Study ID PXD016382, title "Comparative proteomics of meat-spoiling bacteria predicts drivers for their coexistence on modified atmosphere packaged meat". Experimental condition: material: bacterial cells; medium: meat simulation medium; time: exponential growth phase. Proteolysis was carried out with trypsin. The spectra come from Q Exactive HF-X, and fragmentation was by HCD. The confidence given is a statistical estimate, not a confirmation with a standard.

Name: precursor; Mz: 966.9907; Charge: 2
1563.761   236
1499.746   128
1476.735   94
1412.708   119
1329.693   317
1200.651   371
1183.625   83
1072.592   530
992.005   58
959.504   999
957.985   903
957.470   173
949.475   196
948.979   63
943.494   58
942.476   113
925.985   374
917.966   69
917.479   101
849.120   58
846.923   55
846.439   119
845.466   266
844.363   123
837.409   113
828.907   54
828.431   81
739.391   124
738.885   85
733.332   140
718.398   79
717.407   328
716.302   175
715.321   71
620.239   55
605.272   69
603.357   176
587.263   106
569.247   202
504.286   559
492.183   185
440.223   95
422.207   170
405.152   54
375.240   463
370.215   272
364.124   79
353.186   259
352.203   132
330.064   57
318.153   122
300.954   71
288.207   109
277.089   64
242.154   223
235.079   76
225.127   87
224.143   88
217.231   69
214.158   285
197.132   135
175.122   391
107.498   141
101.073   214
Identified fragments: 175.12 (y(1) +R) | 288.21 (y(2) +L) | 375.24 (y(3) +S) | 504.29 (y(4) +E) | 603.36 (y(5) +V) | 717.41 (y(6) +N) | 845.47 (y(7) +Q) | 959.50 (y(8) +N) | 1072.59 (y(9) +I) | 1200.65 (y(10) +Q) | 1329.69 (y(11) +E) | 1476.74 (y(12) +M[+15.9949]) | 1563.76 (y(13) +S) | 242.15 (b(2) +QL) | 370.22 (b(3) +Q) | 733.33 (b(6) +SM[+15.9949]E) | 828.43 (y(7)-NH3) | 942.48 (y(8)-NH3) | 1183.63 (y(10)-NH3) | 837.41 (y(14)-H2O^2) | 224.14 (b(2)-H2O) | 225.13 (b(2)-NH3) | 352.20 (b(3)-H2O) | 353.19 (b(3)-NH3) | 440.22 (b(4)-NH3) | 587.26 (b(5)-NH3) | 715.32 (b(6)-H2O) | 716.30 (b(6)-NH3) | 844.36 (b(7)-NH3) | 101.07 (a(1)) | 214.16 (a(2)) | 957.99 (p-H2O^2) | 235.08 (internal SM[+15.9949]) | 277.09 (internal M[+15.9949]E) | 364.12 (internal SM[+15.9949]E) | 405.15 (internal M[+15.9949]EQ) | 492.18 (internal QSM[+15.9949]E)
Suggested sequence: QLQSM[+15.9949]EQINQNVESLR (0.99)
Monoisotopic mass: 1931.9371 Da
Precursor error: +15.4 ppm
Organism: Brochothrix thermosphacta
Order not shown by the fragments: Q1-L2